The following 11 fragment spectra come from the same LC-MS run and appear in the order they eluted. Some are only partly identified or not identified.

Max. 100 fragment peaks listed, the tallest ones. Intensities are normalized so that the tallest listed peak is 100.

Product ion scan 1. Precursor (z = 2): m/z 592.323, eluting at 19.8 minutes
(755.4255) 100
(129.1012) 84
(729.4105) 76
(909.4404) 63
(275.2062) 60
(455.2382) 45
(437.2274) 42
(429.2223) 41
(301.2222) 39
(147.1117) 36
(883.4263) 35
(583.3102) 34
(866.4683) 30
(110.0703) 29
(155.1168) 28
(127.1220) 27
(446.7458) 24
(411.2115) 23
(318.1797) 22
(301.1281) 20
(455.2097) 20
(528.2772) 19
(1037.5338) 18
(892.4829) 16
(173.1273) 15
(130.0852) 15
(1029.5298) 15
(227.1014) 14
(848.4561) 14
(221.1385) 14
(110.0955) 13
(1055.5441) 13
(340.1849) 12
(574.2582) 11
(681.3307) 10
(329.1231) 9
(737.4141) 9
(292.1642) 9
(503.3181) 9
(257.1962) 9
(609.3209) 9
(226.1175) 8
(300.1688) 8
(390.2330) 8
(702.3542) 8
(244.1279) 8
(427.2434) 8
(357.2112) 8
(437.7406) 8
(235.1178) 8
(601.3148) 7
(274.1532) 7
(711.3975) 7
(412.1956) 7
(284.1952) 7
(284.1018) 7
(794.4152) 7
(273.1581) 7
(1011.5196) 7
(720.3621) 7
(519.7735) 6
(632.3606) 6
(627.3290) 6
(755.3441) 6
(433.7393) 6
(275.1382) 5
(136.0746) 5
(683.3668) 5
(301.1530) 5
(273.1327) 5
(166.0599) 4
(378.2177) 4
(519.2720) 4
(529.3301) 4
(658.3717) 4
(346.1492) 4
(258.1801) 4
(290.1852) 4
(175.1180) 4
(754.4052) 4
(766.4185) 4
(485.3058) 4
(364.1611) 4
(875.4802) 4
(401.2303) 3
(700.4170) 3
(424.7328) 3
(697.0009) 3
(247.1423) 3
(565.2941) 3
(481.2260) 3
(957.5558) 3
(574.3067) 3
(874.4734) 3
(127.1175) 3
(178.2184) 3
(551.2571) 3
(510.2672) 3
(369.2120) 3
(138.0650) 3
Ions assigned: nothing assigned
Putative IDs: unknown

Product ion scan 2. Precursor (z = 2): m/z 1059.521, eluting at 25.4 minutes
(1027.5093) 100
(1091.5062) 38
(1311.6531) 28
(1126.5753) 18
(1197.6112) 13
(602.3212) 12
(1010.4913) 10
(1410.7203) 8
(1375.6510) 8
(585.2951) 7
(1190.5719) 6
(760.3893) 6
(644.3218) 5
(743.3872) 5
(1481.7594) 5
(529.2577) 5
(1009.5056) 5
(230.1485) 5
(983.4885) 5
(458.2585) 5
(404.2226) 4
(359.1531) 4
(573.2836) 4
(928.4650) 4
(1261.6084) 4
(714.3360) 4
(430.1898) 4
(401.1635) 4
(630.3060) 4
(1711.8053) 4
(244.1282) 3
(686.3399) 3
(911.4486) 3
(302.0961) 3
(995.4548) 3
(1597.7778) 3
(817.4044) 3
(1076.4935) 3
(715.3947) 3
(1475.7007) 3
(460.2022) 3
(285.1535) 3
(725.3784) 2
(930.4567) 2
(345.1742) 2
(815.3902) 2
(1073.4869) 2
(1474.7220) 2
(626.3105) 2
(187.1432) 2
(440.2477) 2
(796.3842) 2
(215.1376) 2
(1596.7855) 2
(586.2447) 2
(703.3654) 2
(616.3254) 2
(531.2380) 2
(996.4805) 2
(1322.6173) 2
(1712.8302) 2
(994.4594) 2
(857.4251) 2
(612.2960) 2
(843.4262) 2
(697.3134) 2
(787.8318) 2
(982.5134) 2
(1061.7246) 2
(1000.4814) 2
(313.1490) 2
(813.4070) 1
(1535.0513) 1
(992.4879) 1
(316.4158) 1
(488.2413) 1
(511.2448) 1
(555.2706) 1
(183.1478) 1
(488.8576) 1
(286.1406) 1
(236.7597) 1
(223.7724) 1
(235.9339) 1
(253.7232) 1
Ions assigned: 404.2226 is y4; 602.3212 is y6; 703.3654 is y7; 760.3893 is y8; 994.4594 is y10; 1091.5062 is y11; 1190.5719 is y12; 1261.6084 is y13; 1375.6510 is y14; 1474.7220 is y15; 215.1376 is b2; 458.2585 is b4; 573.2836 is b5; 644.3218 is b6; 743.3872 is b7; 857.4251 is b8; 928.4650 is b9; 488.2413 is y5-NH3; 585.2951 is y6-NH3; 686.3399 is y7-NH3; 843.4262 is y9-CH4SO; 930.4567 is y10-CH4SO; 1027.5093 is y11-CH4SO; 1073.4869 is y11-H2O; 1126.5753 is y12-CH4SO; 1197.6112 is y13-CH4SO; 1311.6531 is y14-CH4SO; 1410.7203 is y15-CH4SO; 1481.7594 is y16-CH4SO; 1596.7855 is y17-CH4SO; 1711.8053 is y18-CH4SO; 440.2477 is b4-H2O; 555.2706 is b5-H2O; 626.3105 is b6-H2O; 725.3784 is b7-H2O; 911.4486 is b9-NH3; 187.1432 is a2; 616.3254 is a6; 715.3947 is a7; 285.1535 is internal AVN; 302.0961 is internal DDA; 313.1490 is internal PTGG; 345.1742 is internal TKD; 359.1531 is internal KDD; 401.1635 is internal DDAV; 430.1898 is internal KDDA; 460.2022 is internal TKDD; 1597.7778 is y17-CH4SO isotope
Putative IDs: {"ITKDDAVNAVPSM[Oxidation]GTPTGGSR[Dimethyl]": "85%", "another sequence or form": "15%"}
Intensity explained: 80%; Bonds covered: 13 of 20

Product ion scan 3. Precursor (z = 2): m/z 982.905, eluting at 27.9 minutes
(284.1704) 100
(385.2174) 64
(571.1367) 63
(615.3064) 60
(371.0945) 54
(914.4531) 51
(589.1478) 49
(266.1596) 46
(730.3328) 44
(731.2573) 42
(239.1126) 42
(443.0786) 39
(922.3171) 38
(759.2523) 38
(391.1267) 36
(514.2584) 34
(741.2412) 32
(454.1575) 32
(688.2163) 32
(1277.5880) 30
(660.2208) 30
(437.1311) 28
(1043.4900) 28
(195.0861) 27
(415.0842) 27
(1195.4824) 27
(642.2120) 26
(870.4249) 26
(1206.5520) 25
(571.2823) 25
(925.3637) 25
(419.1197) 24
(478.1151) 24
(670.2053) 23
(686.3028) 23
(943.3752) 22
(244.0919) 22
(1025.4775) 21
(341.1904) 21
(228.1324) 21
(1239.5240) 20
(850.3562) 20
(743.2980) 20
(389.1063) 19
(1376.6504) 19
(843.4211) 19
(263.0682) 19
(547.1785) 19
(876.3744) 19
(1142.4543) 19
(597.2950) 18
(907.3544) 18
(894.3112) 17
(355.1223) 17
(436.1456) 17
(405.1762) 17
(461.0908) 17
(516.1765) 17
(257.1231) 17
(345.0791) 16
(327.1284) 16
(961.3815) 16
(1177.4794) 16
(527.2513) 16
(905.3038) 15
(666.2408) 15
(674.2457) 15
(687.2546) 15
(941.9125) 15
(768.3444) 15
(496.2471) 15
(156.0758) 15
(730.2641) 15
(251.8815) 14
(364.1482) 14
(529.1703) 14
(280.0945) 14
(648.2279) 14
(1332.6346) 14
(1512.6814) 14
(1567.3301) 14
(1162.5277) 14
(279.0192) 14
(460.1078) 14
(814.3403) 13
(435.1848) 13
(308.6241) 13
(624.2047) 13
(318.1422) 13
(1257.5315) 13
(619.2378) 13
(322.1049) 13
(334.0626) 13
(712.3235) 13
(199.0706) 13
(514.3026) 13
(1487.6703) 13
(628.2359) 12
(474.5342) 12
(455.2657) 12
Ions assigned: 284.1704 is y2; 385.2174 is y3; 514.2584 is y4; 615.3064 is y5; 730.3328 is y6; 843.4211 is y7; 914.4531 is y8; 1043.4900 is y9; 1206.5520 is y10; 1277.5880 is y11; 1376.6504 is y12; 322.1049 is b3; 461.0908 is b4; 589.1478 is b5; 688.2163 is b6; 759.2523 is b7; 922.3171 is b8; 266.1596 is y2-H2O; 496.2471 is y4-H2O; 597.2950 is y5-H2O; 712.3235 is y6-H2O; 1025.4775 is y9-H2O; 443.0786 is b4-H2O; 571.1367 is b5-H2O; 670.2053 is b6-H2O; 741.2412 is b7-H2O; 660.2208 is a6; 731.2573 is a7; 364.1482 is internal AYE; 415.0842 is internal M[Oxidation]D[Cation:Al]Q; 435.1848 is internal AYEA
Putative IDs: {"SSM[Oxidation]DQVAYEALDTETHK + an aluminium ion in place of three protons (+23.958 Da) (site open)": "90%"}

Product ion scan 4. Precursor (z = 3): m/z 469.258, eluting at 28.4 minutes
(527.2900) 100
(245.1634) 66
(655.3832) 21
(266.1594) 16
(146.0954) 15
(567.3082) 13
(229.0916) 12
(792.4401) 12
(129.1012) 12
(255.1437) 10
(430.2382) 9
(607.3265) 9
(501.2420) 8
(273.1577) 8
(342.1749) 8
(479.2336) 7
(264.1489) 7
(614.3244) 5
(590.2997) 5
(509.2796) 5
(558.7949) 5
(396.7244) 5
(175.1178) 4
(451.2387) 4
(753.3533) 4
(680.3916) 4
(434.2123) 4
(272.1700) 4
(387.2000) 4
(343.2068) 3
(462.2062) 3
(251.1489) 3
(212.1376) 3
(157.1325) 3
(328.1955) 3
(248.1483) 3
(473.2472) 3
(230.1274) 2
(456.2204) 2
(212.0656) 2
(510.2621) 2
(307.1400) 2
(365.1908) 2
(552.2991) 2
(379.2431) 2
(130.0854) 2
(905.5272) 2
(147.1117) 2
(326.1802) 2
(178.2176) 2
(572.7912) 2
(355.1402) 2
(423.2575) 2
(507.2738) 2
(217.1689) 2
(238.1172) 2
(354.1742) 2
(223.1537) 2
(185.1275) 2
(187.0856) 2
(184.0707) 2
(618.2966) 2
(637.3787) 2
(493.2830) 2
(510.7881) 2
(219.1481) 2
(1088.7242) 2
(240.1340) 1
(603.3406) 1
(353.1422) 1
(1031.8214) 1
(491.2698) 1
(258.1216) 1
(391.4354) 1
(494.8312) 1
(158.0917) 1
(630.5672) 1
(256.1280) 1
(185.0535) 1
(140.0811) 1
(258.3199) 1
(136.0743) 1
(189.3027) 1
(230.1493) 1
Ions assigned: 175.1178 is y1; 272.1700 is y2; 343.2068 is y3; 430.2382 is y4; 527.2900 is y5; 264.1489 is y5++; 655.3832 is y6; 328.1955 is y6++; 792.4401 is y7; 396.7244 is y7++; 905.5272 is y8; 567.3082 is y10++; 273.1577 is b2; 387.2000 is b3; 501.2420 is b4; 614.3244 is b5; 158.0917 is y1-NH3; 255.1437 is y2-NH3; 326.1802 is y3-NH3; 509.2796 is y5-H2O; 510.2621 is y5-NH3; 637.3787 is y6-H2O; 558.7949 is b10-H2O++; 607.3265 is b11-H2O++; 146.0954 is a1; 245.1634 is a2; 473.2472 is a4; 223.1537 is internal LH-CO; 229.0916 is internal NN; 238.1172 is internal PSA-H2O; 251.1489 is internal LH; 256.1280 is internal PSA; 266.1594 is internal HK; 342.1749 is internal NNL; 365.1908 is internal NLH; 379.2431 is internal LHK; 479.2336 is internal NNLH; 493.2830 is internal NLHK
Putative IDs: {"[Delta:H(2)C(2)]-FVNNLHKPSAPR": "85%", "another sequence or form": "15%"}
Intensity explained: 79%; Bonds covered: 10 of 11

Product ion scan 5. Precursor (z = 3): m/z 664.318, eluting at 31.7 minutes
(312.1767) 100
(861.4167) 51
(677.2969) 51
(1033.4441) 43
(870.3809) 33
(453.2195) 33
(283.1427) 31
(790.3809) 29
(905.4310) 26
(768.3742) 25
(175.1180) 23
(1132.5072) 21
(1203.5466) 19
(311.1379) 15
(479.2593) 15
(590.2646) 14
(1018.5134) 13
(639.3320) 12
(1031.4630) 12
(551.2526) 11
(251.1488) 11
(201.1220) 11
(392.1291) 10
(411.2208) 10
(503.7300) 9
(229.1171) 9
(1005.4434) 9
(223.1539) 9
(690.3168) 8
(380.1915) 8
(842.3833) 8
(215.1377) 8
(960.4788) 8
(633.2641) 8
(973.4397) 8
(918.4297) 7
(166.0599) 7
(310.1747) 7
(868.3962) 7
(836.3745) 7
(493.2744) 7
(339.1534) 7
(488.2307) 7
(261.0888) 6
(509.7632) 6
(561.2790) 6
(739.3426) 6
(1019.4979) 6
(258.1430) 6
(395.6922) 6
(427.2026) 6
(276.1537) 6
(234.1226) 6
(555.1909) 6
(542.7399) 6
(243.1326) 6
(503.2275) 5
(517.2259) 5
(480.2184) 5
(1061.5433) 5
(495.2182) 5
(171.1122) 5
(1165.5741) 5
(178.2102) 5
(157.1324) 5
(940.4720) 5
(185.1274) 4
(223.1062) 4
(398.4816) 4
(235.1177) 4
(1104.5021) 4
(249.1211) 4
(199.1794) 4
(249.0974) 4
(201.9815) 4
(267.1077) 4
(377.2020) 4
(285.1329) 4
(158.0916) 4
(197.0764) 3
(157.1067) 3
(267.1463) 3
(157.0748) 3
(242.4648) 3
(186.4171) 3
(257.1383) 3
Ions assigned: 175.1180 is y1; 312.1767 is y2; 427.2026 is y3; 590.2646 is y4; 677.2969 is y5; 339.1534 is y5++; 790.3809 is y6; 395.6922 is y6++; 861.4167 is y7; 960.4788 is y8; 243.1326 is b2; 493.2744 is b4; 868.3962 is b7; 1031.4630 is b8; 157.1067 is y1-H2O; 158.0916 is y1-NH3; 215.1377 is a2
Putative IDs: {"VE[Methyl]IHPM[Oxidation]MYVALSYDHR": "45%", "VE[Methyl]IHPMM[Oxidation]YVALSYDHR": "35%", "another sequence or form": "20%"}
Localization is not certain.

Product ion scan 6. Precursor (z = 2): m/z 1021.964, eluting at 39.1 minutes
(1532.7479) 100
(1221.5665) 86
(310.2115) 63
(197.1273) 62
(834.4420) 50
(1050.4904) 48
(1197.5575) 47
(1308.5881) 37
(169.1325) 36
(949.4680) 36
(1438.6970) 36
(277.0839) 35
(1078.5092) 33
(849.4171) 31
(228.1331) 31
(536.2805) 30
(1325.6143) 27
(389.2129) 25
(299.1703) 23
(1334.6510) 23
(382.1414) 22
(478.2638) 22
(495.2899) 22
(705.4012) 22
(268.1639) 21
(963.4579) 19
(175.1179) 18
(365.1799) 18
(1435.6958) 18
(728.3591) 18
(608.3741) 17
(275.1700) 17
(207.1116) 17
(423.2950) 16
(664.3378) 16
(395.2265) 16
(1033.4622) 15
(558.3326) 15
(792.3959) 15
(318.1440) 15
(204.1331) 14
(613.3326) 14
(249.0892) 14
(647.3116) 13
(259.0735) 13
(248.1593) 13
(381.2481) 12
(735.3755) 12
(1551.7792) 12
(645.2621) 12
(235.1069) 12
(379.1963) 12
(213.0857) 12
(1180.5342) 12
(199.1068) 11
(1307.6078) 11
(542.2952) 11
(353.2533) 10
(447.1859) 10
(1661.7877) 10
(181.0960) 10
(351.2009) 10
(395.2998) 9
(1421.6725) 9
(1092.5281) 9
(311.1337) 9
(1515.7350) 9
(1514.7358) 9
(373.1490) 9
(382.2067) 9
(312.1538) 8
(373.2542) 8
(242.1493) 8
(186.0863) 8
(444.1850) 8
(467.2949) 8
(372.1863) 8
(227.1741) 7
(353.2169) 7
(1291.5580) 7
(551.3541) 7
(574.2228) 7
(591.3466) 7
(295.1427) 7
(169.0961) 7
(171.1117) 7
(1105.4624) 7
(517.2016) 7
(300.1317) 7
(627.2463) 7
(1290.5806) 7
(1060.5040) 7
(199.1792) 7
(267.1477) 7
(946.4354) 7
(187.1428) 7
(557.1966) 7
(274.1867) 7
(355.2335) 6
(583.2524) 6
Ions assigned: 175.1179 is y1; 274.1867 is y2; 373.2542 is y3; 558.3326 is y5; 705.4012 is y6; 834.4420 is y7; 949.4680 is y8; 1078.5092 is y9; 1221.5665 is y10; 1334.6510 is y11; 1435.6958 is y12; 1532.7479 is y13; 1661.7877 is y14; 235.1069 is b2; 382.1414 is b3; 1060.5040 is y9-H2O; 1514.7358 is y13-H2O; 1515.7350 is y13-NH3; 318.1440 is b3-CH4SO; 447.1859 is b4-CH4SO; 207.1116 is a2
Putative IDs: {"SFM[Oxidation]EPTIE[Methyl]EDEFGQVVR": "85%", "another sequence or form": "15%"}
Intensity explained: 30%; Bonds covered: 14 of 16

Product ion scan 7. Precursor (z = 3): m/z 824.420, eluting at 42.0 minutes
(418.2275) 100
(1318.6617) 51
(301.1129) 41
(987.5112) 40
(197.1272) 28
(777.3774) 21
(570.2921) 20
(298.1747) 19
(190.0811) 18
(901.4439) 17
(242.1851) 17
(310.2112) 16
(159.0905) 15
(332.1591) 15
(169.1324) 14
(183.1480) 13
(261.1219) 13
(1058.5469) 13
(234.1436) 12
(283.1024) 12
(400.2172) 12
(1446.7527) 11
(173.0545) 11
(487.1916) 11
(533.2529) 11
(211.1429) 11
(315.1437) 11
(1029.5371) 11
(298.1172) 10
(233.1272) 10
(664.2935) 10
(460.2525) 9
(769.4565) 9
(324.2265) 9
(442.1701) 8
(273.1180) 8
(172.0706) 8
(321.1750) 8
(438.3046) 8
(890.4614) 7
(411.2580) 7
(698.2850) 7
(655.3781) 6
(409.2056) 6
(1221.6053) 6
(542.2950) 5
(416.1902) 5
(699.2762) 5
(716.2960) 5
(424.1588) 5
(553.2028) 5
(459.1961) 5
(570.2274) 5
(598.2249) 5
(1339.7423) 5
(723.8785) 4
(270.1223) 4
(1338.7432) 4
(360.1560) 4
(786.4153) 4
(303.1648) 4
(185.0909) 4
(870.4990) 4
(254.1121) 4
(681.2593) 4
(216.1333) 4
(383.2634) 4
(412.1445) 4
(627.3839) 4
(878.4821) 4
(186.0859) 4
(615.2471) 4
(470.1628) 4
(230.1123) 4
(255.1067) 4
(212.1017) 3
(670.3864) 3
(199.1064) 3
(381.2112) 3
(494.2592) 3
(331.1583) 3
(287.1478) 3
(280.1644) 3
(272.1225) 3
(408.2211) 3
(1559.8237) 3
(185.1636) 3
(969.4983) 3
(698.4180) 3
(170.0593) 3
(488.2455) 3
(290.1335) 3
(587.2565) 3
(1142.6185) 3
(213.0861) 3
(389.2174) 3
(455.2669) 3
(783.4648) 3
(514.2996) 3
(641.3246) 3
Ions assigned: 234.1436 is y2; 321.1750 is y3; 418.2275 is y4; 533.2529 is y5; 664.2935 is y6; 777.3774 is y7; 890.4614 is y8; 987.5112 is y9; 494.2592 is y9++; 1058.5469 is y10; 1221.6053 is y11; 1318.6617 is y12; 1446.7527 is y13; 723.8785 is y13++; 878.4821 is y16++; 173.0545 is b2; 301.1129 is b3; 487.1916 is b4; 615.2471 is b5; 716.2960 is b6; 216.1333 is y2-H2O; 303.1648 is y3-H2O; 400.2172 is y4-H2O; 969.4983 is y9-H2O; 283.1024 is b3-H2O; 470.1628 is b4-NH3; 598.2249 is b5-NH3; 698.2850 is b6-H2O; 699.2762 is b6-NH3; 273.1180 is a3; 459.1961 is a4; 587.2565 is a5; 169.1324 is internal PV-CO; 183.1480 is internal PI-CO; 185.0909 is internal PS; 186.0859 is internal GQ; 197.1272 is internal PV; 199.1064 is internal TP; 211.1429 is internal PI; 212.1017 is internal QT-H2O; 213.0861 is internal DP; 230.1123 is internal QT; 233.1272 is internal PY-CO; 242.1851 is internal IK; 254.1121 is internal PSS-H2O; 261.1219 is internal PY; 272.1225 is internal PSS; 280.1644 is internal TPV-H2O; 287.1478 is internal QW-CO; 298.1747 is internal TPV; 310.2112 is internal PVI; 315.1437 is internal QW; 324.2265 is internal PIL; 332.1591 is internal PYA; 360.1560 is internal LMD; 389.2174 is internal KPY; 411.2580 is internal TPVI; 416.1902 is internal WQT; 438.3046 is internal PVIK; 455.2669 is internal PILM; 460.2525 is internal KPYA; 542.2950 is internal PYAPI; 570.2921 is internal PILMD; 655.3781 is internal PYAPIL; 698.4180 is internal PVIKPY; 159.0905 is Imm-W
Putative IDs: {"N[Deamidated]GQWQTPVIKPYAPILMDPSSK": "90%", "NGQ[Deamidated]WQTPVIKPYAPILMDPSSK": "10%"}
Localization is not certain.
Intensity explained: 81%; Bonds covered: 17 of 21

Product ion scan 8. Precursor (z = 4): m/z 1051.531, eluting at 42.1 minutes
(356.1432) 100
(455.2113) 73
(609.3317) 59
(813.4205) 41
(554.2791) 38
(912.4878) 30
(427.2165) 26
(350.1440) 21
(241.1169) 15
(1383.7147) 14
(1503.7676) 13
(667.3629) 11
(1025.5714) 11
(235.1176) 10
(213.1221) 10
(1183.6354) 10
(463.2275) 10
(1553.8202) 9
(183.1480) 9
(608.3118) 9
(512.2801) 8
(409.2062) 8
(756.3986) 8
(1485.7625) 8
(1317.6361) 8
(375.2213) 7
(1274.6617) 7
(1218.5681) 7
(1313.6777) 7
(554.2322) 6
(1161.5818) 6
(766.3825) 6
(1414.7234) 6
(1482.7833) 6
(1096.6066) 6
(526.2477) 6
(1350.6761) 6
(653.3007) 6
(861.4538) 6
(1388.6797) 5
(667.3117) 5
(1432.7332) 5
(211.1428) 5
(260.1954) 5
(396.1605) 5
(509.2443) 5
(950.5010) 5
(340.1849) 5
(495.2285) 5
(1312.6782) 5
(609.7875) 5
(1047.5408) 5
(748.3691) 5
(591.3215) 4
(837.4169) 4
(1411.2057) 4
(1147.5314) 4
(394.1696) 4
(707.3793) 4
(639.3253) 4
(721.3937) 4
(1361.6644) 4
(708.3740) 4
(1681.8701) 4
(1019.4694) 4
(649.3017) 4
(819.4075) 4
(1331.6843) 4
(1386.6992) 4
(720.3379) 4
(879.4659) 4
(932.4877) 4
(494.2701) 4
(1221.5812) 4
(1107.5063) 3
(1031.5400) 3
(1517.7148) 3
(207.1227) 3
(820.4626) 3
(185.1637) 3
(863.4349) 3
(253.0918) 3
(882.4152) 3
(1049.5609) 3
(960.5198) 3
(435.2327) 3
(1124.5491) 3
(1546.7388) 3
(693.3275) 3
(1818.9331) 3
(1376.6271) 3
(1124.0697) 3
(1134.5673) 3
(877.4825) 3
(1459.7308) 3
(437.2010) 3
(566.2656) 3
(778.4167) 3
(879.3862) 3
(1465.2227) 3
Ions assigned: 260.1954 is y2; 375.2213 is y3; 512.2801 is y4; 609.3317 is y5; 756.3986 is y6; 813.4205 is y7; 912.4878 is y8; 1025.5714 is y9; 1096.6066 is y10; 1183.6354 is y11; 1312.6782 is y12; 1383.7147 is y13; 1482.7833 is y14; 1553.8202 is y15; 1681.8701 is y16; 1818.9331 is y17; 1350.6761 is y25++; 1465.2227 is y28++; 241.1169 is b2; 356.1432 is b3; 455.2113 is b4; 554.2791 is b5; 667.3629 is b6; 1047.5408 is b10; 1161.5818 is b11; 1274.6617 is b12; 1331.6843 is b13; 1432.7332 is b14; 1503.7676 is b15; 494.2701 is y4-H2O; 591.3215 is y5-H2O; 437.2010 is b4-H2O; 1313.6777 is b13-H2O; 1414.7234 is b14-H2O; 1485.7625 is b15-H2O; 213.1221 is a2; 427.2165 is a4; 183.1480 is internal PI-CO; 207.1227 is internal PH-CO; 211.1428 is internal PI; 235.1176 is internal PH; 253.0918 is internal HD; 340.1849 is internal PIE; 350.1440 is internal PHD; 396.1605 is internal SGHN; 463.2275 is internal PHDI; 526.2477 is internal PIEDA
Putative IDs: {"[Delta:H(2)C(2)]-VDDVVIVSGHNLGTAPIEDAINEHQAVAESAIVGFPHDIK": "85%", "another sequence or form": "15%"}
Intensity explained: 75%; Bonds covered: 27 of 39

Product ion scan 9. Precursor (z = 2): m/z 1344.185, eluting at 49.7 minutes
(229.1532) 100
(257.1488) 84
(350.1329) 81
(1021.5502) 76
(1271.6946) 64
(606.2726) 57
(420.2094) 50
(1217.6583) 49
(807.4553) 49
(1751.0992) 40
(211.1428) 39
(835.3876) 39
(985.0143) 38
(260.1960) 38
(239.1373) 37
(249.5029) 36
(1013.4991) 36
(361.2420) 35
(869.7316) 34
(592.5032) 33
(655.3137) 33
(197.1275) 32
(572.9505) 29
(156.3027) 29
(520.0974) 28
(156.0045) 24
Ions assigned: 260.1960 is y2; 361.2420 is y3; 807.4553 is y7; 1021.5502 is y9; 1271.6946 is y11; 985.0143 is y18++; 257.1488 is b2; 420.2094 is b3; 606.2726 is b5; 239.1373 is b2-H2O; 229.1532 is a2; 211.1428 is internal LP; 350.1329 is internal YAD
Putative IDs: {"[Acetyl]-TLYADLPLTEGEAHIVDFDLATLK": "40%", "another sequence or form": "60%"}

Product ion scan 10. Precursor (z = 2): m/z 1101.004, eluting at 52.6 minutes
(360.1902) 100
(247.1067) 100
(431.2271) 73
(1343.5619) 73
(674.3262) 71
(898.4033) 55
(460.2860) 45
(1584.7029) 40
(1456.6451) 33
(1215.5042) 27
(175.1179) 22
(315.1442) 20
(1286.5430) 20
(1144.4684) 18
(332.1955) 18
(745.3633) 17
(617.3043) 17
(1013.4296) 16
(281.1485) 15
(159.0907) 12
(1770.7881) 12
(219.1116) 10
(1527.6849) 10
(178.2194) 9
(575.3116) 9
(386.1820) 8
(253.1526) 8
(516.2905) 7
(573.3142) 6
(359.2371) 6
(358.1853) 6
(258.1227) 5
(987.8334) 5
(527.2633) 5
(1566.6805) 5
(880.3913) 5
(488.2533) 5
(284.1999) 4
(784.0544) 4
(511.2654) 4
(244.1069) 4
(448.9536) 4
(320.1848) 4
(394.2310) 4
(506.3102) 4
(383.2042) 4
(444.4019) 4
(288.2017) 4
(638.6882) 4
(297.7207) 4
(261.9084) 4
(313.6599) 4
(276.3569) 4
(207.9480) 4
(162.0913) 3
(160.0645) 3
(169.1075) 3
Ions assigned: 175.1179 is y1; 288.2017 is y2; 359.2371 is y3; 460.2860 is y4; 575.3116 is y5; 898.4033 is y7; 1013.4296 is y8; 1144.4684 is y9; 1215.5042 is y10; 1286.5430 is y11; 1343.5619 is y12; 1456.6451 is y13; 1527.6849 is y14; 1584.7029 is y15; 1770.7881 is y16; 247.1067 is b2; 360.1902 is b3; 431.2271 is b4; 617.3043 is b5; 674.3262 is b6; 745.3633 is b7; 880.3913 is y7-H2O; 162.0913 is a1; 219.1116 is a2; 332.1955 is a3; 244.1069 is internal WG; 258.1227 is internal AW; 315.1442 is internal AWG; 386.1820 is internal AWGA; 159.0907 is Imm-W
Putative IDs: {"[Delta:H(2)C(2)]-YGIAWGAIGAAMDC[Carbamidomethyl]YDTALR": "90%"}
Intensity explained: 86%; Bonds covered: 17 of 19

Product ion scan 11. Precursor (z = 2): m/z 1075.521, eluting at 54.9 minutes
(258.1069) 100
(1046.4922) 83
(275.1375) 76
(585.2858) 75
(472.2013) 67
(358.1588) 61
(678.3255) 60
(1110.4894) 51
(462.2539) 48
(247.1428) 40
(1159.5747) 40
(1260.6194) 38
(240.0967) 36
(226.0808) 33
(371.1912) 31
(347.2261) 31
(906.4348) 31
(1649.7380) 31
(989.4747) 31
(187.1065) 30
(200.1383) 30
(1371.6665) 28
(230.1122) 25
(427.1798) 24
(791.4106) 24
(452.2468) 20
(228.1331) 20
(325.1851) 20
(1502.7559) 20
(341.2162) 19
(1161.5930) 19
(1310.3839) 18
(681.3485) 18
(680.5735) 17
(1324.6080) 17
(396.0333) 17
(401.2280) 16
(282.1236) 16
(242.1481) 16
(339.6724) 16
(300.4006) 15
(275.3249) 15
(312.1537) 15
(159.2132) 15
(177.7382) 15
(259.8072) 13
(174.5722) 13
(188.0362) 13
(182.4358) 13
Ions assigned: nothing assigned
Putative IDs: no reliable match

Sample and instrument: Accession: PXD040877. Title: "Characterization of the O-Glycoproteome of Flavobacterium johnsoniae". Material from Flavobacterium johnsoniae UW101 was analysed. The study characterises the O-glycoproteome of the gliding Bacteroidota bacterium Flavobacterium johnsoniae, identifying glycosylation sites and the major glycan structure. Cells were fractionated into membrane (cell envelope), soluble and culture fluid fractions. Each fraction was separated by SDS-PAGE into 12 bands and analysed. Recorded for this sample: strain: UW101; material: soluble fraction; extract: SDS-PAGE gel bands, trypsin digest. The protein sample was treated with trypsin for digestion. MS instrument: Orbitrap Fusion Lumos.